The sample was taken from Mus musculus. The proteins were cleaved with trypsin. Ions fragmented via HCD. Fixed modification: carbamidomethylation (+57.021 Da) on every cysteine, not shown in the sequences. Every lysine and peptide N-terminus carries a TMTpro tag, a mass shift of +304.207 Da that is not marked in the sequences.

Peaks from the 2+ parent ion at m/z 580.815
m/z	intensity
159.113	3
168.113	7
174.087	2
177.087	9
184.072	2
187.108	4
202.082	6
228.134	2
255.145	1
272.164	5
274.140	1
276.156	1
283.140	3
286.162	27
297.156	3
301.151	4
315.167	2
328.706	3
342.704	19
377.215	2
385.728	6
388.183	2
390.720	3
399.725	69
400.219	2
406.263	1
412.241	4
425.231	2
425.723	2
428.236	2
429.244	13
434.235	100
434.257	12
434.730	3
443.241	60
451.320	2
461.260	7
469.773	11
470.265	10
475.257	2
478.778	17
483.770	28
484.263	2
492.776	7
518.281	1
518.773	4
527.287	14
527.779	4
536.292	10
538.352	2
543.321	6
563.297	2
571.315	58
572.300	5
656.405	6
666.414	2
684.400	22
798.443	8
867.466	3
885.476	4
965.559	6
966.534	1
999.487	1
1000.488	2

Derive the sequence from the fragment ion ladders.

With a charge of 2+, the precursor at m/z 580.815 amounts to 1159.615 Da as a neutral molecule.

b ions in order from the N-terminus, measured from a proton (1.007):
b1 434.257: +433.250 = E with the terminal +304.21
b2 571.315: +137.058 = H
b3 684.400: +113.085 = L/I
b4 798.443: +114.043 = N
b5 885.476: +87.033 = S
Gap from the last b ion to MH+ - H2O: 257.14 = perhaps A + W, or R + T (order unknown)

Sequence with mass gaps: EHLNS[257.14]. Read L as L or I.

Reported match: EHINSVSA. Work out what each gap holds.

VSA weighs 257.138, for the gap of 257.14.
Peptide mass: 1159.616 Da (calculated).

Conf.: firm, 99%
Peaks accounted for: 159.113 = internal SV-CO | 174.087 = internal NS-CO | 177.087 = y2 | 184.072 = internal NS-H2O | 187.108 = internal SV | 202.082 = internal NS | 228.134 = internal IN | 274.140 = internal SVS | 276.156 = y3 | 283.140 = internal NSV-H2O | 297.156 = internal INS-H2O | 301.151 = internal NSV | 315.167 = internal INS | 388.183 = internal NSVS | 390.720 = b4-H2O^2 | 399.725 = b4^2 | 406.263 = a1 | 434.235 = b5-H2O^2 | 434.257 = b1 | 434.730 = b5-NH3^2 | 443.241 = b5^2 | 483.770 = b6-H2O^2 | 484.263 = b6-NH3^2 | 492.776 = b6^2 | 527.287 = b7-H2O^2 | 527.779 = b7-NH3^2 | 536.292 = b7^2 | 543.321 = a2 | 571.315 = b2 | 572.300 = p-NH3^2 | 656.405 = a3 | 684.400 = b3 | 798.443 = b4 | 867.466 = b5-H2O | 885.476 = b5 | 966.534 = b6-H2O